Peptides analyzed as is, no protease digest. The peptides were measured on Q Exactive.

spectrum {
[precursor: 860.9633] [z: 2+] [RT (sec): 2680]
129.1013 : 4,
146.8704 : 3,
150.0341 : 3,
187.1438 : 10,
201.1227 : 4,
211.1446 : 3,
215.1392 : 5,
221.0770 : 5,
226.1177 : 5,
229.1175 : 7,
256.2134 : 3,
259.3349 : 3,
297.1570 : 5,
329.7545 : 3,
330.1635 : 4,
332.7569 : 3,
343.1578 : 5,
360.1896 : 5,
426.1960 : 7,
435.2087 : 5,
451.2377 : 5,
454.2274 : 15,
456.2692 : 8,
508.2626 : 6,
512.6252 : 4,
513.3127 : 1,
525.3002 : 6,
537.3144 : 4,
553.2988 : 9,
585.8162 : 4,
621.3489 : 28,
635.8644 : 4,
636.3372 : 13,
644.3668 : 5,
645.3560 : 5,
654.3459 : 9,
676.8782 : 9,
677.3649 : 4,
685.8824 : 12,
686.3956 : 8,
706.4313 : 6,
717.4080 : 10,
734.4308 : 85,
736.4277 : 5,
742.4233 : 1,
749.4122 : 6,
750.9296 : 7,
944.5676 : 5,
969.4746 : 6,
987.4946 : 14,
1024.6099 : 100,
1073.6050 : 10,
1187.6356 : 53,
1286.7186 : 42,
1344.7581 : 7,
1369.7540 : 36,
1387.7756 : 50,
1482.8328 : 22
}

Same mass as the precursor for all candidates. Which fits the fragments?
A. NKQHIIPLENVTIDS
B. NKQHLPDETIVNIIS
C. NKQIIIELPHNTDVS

Best fit: A

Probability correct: 98%
Assignments:
| m/z | ion |
|---|---|
| 187.1438 | internal-TI-28 |
| 201.1227 | internal-VT |
| 211.1446 | internal-IP |
| 215.1392 | internal-TI |
| 221.0770 | y2 |
| 226.1177 | b2-17 |
| 229.1175 | internal-ID |
| 330.1635 | internal-TID |
| 435.2087 | y4 |
| 454.2274 | internal-PLEN |
| 508.2626 | b4 |
| 537.3144 | b9^2+ |
| 553.2988 | internal-PLENV |
| 585.8162 | b10-17^2+ |
| 621.3489 | b5 |
| 654.3459 | internal-PLENVT |
| 685.8824 | b12-17^2+ |
| 706.4313 | a6 |
| 717.4080 | b6-17 |
| 734.4308 | b6 |
| 742.4233 | b13-17^2+ |
| 750.9296 | b13^2+ |
| 944.5676 | b8 |
| 969.4746 | y9-18 |
| 987.4946 | y9 |
| 1073.6050 | b9 |
| 1286.7186 | b11 |
| 1369.7540 | b12-18 |
| 1387.7756 | b12 |
| 1482.8328 | b13-18 |